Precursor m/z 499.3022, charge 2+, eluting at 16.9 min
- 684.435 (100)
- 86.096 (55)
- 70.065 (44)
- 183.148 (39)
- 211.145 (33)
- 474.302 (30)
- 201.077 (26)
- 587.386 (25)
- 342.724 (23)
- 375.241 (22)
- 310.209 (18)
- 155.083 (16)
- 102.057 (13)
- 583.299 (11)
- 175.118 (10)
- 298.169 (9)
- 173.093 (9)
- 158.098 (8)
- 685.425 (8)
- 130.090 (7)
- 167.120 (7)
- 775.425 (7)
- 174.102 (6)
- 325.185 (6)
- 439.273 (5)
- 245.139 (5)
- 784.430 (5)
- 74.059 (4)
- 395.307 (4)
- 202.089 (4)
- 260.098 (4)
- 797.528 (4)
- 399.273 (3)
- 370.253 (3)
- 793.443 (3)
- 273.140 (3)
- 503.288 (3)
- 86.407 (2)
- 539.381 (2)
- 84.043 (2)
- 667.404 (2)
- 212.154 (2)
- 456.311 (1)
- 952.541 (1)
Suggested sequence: EAIPLVLSR - 99%
Mods: none
Formula: C45H80N12O13
Explained intensity: 73%
Cleavages seen: 6 of 8
Taxon: Apis mellifera
Neutral mass: 996.590 Da
Marked peaks: P immonium (70.07), E-H2O immonium (84.04), L/I immonium (86.10), a1+ (102.06), a2+ (173.09), y1+ (175.12), int(IP-CO) (183.15), int(IP) (211.15), int(PLV) (310.21), y6++ (342.72), y3+ (375.24), y7++ (399.27), y4+ (474.30), y5+ (587.39), y6-NH3+ (667.40), y6+ (684.44), y7+ (797.53)

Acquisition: The biological material was derived from Apis mellifera. Recorded for this sample: material: sperm; time: adult male, 2-3 weeks after emergence; method: MudPIT, strong cation exchange then C18, Agilent QTOF. The proteins underwent trypsin digestion.